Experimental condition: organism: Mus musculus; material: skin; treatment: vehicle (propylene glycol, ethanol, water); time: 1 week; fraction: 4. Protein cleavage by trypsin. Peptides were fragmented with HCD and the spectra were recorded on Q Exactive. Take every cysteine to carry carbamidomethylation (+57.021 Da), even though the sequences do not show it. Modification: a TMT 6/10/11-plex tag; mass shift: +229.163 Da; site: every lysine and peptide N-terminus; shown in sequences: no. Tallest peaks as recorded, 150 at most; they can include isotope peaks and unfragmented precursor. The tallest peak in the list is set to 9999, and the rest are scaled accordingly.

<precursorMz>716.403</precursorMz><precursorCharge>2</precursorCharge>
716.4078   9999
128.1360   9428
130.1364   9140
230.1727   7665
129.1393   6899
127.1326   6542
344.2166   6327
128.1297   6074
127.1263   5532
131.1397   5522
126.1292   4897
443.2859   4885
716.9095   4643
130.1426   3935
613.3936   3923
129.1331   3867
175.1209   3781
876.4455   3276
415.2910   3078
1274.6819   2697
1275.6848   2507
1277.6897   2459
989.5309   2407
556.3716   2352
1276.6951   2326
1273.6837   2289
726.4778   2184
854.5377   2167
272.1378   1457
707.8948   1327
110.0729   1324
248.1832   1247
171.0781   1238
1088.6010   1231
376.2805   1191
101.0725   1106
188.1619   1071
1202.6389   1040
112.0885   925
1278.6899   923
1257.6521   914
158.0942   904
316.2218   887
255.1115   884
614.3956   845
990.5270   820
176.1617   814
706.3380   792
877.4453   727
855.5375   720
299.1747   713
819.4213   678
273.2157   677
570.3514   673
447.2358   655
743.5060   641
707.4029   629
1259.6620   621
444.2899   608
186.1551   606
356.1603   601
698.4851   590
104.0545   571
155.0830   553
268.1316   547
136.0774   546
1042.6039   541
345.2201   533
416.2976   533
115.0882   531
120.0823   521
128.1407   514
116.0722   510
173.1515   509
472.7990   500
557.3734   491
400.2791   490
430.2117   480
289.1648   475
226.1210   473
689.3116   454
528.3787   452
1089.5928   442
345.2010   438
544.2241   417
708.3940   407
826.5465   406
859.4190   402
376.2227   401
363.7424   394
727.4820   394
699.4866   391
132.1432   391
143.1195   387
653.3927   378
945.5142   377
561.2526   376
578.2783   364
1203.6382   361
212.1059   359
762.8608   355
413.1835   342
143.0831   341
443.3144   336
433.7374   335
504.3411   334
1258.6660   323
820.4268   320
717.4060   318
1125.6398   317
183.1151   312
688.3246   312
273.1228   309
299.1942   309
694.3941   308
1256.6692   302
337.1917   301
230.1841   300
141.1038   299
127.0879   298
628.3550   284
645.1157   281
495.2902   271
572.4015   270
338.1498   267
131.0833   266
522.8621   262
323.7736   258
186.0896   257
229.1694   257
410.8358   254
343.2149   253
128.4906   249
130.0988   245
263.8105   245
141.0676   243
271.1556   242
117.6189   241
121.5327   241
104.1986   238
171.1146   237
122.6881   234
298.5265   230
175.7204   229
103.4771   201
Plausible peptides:
#1 NVIGLQMGTNR: fairly confident, 90%
Protein match: Transgelin-2 (Tagln2, Q9WVA4) | Observed mass: 1430.791 Da | Stretches of unproven order: none
Ion assignments: 101.0725 (Q immonium) | 104.0545 (M immonium) | 112.0885 (R-NH3 immonium) | 126.1292 (tag reporter) | 127.1263 (tag reporter) | 127.1326 (tag reporter) | 128.1297 (tag reporter) | 128.1360 (tag reporter) | 128.1407 (tag reporter) | 129.1331 (tag reporter) | 129.1393 (tag reporter) | 130.1364 (tag reporter) | 130.1426 (tag reporter) | 131.1397 (tag reporter) | 132.1432 (tag reporter 13C) | 143.1195 (int(IG-CO)) | 158.0942 (y1-NH3) | 171.1146 (int(IG)) | 175.1209 (y1) | 230.1727 (whole tag) | 255.1115 (int(GTN-H2O)) | 271.1556 (y2-H2O) | 272.1378 (y2-NH3) | 273.1228 (int(GTN)) | 289.1648 (y2) | 299.1747 (int(GLQ)) | 316.2218 (a1) | 344.2166 (b1) | 345.2201 (b1 13C) | 415.2910 (a2) | 416.2976 (a2 13C) | 430.2117 (y4-NH3) | 443.2859 (b2) | 444.2899 (b2 13C) | 447.2358 (y4) | 528.3787 (a3) | 556.3716 (b3) | 557.3734 (b3 13C) | 561.2526 (y5-NH3) | 578.2783 (y5) | 613.3936 (b4) | 614.3956 (b4 13C) | 688.3246 (y6-H2O) | 689.3116 (y6-NH3) | 698.4851 (a5) | 699.4866 (a5 13C) | 706.3380 (y6) | 707.4029 (p-H2O²⁺) | 707.8948 (p-NH3²⁺) | 708.3940 (p-NH3²⁺ 13C) | 716.4078 (p²⁺) | 716.9095 (p²⁺ 13C) | 717.4060 (p²⁺ 13C2) | 726.4778 (b5) | 727.4820 (b5 13C) | 819.4213 (y7) | 820.4268 (y7 13C) | 826.5465 (a6) | 854.5377 (b6) | 855.5375 (b6 13C) | 859.4190 (y8-NH3) | 876.4455 (y8) | 877.4453 (y8 13C) | 989.5309 (y9) | 990.5270 (y9 13C) | 1042.6039 (b8) | 1088.6010 (y10) | 1125.6398 (b9-H2O)